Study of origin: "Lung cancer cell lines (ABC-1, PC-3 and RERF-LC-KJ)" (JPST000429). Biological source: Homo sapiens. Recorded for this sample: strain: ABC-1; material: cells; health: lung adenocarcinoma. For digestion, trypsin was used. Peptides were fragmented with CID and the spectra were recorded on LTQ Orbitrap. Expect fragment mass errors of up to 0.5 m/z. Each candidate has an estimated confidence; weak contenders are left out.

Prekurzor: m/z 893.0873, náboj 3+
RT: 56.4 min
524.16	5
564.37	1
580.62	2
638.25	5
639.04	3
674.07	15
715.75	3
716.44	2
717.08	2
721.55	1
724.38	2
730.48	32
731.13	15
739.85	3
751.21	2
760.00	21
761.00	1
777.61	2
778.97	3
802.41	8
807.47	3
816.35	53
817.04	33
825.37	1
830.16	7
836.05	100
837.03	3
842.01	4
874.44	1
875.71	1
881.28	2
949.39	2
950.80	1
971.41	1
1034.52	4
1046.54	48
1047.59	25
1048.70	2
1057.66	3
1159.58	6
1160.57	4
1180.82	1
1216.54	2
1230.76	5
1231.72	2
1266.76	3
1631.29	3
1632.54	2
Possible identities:
* MNGPFGHGYGEGAGEGIDDVEWVVGK - fair
Peak labels: 638.25 [b(13)²⁺], 731.13 [b(15)²⁺], 760.00 [b(16)²⁺], 807.47 [b(17)-H2O²⁺], 816.35 [y(7) or b(17)²⁺], 830.16 [y(16)²⁺], 1046.54 [y(9)], 1047.59 [y(9) isotope], 1159.58 [y(10)], 1160.57 [y(10) isotope]